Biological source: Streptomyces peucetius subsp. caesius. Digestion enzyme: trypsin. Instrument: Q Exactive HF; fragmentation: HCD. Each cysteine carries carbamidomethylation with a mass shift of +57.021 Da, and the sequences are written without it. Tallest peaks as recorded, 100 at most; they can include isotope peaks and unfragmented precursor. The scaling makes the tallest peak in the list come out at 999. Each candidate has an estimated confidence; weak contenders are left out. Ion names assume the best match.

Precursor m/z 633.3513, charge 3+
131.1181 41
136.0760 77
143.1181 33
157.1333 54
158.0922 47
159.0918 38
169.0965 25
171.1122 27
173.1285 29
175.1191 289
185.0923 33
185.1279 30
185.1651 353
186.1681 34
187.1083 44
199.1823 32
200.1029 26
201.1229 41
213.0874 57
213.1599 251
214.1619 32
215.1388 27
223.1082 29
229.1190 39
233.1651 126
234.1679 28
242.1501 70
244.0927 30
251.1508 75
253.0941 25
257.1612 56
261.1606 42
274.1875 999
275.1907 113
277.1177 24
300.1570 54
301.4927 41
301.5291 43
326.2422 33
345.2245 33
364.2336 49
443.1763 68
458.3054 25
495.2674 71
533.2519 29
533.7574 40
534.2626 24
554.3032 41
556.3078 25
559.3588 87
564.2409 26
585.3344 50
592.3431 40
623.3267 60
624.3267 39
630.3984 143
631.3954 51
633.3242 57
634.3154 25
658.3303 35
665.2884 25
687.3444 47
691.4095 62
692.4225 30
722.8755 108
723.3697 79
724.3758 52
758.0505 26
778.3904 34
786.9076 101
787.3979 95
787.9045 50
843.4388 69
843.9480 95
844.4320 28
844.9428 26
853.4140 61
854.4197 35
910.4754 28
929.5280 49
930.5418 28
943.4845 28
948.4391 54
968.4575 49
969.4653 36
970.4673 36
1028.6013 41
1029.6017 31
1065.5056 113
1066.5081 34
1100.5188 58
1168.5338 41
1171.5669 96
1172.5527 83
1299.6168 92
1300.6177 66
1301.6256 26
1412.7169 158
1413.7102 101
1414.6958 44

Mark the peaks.
175.1191 y1 +R, 274.1875 y2 +V, 585.3344 y5 +PVD, 556.3078 y10^2+, 687.3444 y12^2+ +MM, 722.8755 y13^2+ +A, 786.9076 y14^2+ +Q, 843.4388 y15^2+ +L, 213.1599 b2 +VL, 326.2422 b3 +L, 158.0922 y1-NH3, 257.1612 y2-NH3, 910.4754 y8-NH3, 778.3904 y14-NH3^2+, 185.1651 a2, 242.1501 int. LAG, 186.1681 a2 13C, 214.1619 b2 13C, 275.1907 y2 13C, 843.9480 y15^2+ 13C

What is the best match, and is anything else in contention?
VLLQAMMLAGREPVDVR
Confidence: 99%

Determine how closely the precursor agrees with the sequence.
The m/z should be 633.3499 in theory, so the error is +2.3 ppm.

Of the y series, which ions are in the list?
y1, y2, y5, y10, y12, y13, y14 and y15.

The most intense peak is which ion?
mz=274.1875; ion=y2; description=the last 2 residues (VR), charge 1+

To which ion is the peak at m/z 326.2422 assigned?
The annotation at m/z 326.2422 is b3, which stands for the first 3 residues (VLL), charge 1+.